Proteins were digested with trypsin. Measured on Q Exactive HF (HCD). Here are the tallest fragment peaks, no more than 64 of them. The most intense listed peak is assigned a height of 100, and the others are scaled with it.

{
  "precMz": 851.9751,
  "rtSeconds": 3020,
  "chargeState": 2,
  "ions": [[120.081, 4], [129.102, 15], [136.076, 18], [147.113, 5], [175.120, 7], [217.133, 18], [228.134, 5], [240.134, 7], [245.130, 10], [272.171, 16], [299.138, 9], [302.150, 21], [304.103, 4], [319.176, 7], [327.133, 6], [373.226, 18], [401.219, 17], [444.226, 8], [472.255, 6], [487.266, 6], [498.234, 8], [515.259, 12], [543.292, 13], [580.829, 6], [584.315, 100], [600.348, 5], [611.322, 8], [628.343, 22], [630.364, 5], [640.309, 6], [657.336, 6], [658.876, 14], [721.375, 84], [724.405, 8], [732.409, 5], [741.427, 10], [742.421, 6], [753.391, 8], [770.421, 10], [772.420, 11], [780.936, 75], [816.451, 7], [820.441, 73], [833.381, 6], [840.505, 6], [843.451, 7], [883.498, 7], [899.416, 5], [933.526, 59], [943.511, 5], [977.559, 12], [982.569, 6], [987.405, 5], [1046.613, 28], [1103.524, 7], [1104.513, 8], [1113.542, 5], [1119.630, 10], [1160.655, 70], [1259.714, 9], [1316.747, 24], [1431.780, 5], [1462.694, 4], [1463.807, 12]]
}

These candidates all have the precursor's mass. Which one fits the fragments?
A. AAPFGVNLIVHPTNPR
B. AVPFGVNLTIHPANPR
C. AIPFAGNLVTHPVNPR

AAPFGVNLIVHPTNPR, candidate A.

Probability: 99%
Labelled peaks:
m/z 584.315: y5
m/z 721.375: y6
m/z 780.936: y14 2+
m/z 820.441: y7
m/z 1160.655: y10
m/z 933.526: y8
m/z 1046.613: y9
m/z 1316.747: y12
m/z 628.343: internal PFGVNL
m/z 302.150: internal PFG
m/z 217.133: internal PF-CO
m/z 401.219: internal PFGV
m/z 272.171: y2
m/z 658.876: y12 2+
m/z 543.292: b6
m/z 1463.807: y13
m/z 515.259: internal PFGVN
m/z 772.420: y14-NH3 2+
m/z 770.421: b8
m/z 245.130: internal PF
m/z 1119.630: b11
m/z 1259.714: y11
m/z 444.226: b5
m/z 753.391: b8-NH3
m/z 175.120: y1
m/z 816.451: y15 2+
m/z 240.134: b3
m/z 843.451: precursor-NH3 2+
m/z 883.498: b9
m/z 742.421: a8
m/z 580.829: y10 2+
m/z 982.569: b10
m/z 657.336: b7
m/z 640.309: b7-NH3
m/z 487.266: y4
m/z 732.409: y13 2+
m/z 630.364: y11 2+
m/z 228.134: internal NL
m/z 1431.780: b14
m/z 120.081: Imm-F